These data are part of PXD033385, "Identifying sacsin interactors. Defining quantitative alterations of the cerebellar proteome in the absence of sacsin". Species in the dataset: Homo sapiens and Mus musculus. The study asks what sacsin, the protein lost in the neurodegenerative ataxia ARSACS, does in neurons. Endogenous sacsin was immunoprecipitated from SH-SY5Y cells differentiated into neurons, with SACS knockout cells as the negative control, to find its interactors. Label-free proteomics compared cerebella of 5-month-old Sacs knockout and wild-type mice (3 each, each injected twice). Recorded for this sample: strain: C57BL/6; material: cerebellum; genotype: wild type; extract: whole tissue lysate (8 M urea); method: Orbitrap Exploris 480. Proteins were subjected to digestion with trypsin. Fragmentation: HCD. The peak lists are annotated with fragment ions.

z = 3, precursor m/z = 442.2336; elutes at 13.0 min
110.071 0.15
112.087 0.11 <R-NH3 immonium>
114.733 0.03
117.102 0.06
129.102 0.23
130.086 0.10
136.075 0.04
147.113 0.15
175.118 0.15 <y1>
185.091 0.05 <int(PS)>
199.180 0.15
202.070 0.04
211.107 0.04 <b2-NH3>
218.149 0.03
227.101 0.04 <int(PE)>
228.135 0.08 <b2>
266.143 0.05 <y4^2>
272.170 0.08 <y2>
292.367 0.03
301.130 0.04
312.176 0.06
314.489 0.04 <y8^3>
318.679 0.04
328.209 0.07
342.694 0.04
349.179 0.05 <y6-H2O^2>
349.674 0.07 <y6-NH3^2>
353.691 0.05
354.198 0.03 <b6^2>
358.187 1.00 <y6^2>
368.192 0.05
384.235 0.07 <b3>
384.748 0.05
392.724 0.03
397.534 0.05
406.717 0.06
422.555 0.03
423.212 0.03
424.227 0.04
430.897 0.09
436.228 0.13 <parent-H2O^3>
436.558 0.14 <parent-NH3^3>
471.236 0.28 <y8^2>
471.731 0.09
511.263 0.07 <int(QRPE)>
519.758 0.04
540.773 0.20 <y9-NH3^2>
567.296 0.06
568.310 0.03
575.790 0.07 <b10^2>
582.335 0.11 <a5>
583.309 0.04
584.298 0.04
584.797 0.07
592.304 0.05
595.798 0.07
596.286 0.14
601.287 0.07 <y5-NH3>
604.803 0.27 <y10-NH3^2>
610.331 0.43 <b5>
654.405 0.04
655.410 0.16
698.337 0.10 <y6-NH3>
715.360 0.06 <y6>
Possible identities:
1. VQRPEPSCRPR: very high
Calculated monoisotopic mass: 1323.6830 Da
Intensity explained: 59%
Backbone bonds with an ion: 7 of 10
Stretches of unproven order: V1-Q2, P4-E5, C8-R9